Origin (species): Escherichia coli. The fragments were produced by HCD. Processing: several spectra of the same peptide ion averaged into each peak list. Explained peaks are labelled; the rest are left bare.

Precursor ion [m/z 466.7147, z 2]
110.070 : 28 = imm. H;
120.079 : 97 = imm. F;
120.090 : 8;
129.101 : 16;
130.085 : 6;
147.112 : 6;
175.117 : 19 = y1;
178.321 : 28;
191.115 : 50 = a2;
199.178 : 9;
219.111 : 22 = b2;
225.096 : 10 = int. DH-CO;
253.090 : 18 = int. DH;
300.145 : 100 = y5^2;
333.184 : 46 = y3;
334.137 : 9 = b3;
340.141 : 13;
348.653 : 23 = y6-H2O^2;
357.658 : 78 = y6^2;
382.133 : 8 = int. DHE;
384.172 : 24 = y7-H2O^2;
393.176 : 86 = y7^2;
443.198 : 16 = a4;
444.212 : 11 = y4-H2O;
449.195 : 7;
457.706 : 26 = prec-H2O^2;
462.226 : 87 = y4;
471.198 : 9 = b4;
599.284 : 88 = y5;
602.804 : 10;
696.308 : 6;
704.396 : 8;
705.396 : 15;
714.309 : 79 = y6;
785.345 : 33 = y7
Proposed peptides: {"FADHETGR": 0.99}
Elemental formula: C39H57N13O14
Intensity explained: 88%
Backbone bonds with an ion: 6 of 7
From protein: Phosphoribosylformylglycinamidine synthase (purL, P15254)
Taxon: Escherichia coli
Residues the ladder does not order: T6-G7